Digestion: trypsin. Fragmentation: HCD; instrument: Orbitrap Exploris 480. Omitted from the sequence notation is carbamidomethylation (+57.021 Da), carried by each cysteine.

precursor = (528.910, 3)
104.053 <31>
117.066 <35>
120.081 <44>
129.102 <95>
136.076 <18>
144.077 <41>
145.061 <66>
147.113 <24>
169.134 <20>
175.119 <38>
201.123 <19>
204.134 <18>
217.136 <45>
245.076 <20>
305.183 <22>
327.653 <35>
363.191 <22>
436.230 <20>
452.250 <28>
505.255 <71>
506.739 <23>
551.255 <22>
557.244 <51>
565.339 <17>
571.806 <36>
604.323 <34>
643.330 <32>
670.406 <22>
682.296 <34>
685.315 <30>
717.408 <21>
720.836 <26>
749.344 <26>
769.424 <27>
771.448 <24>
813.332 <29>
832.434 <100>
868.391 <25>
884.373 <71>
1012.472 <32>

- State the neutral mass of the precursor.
  1583.708 Da = 3 × (m/z − 1.00728).

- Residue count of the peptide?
  Its length is 14 residues.

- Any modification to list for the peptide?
  The answer is no.

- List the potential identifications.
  {"SGADEIKAMMDNFR": "very high, 99%"}

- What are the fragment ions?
  y1 175.12; y3 436.23; y4 551.26; y5 682.30; y6 813.33; y7 884.37; y8 1012.47; y8²⁺ 506.74; y11²⁺ 685.32; y12²⁺ 720.84; y13²⁺ 749.34; b2 145.06; a2 117.07; imm M 104.05; imm F 120.08
Another precursor seems to contribute: GTHFNPVDLVCAVR, charge 3, m/z 528.94; its peaks: y4 505.26; b5 557.24; y5 604.32; y6 717.41; y7 832.43; b8 868.39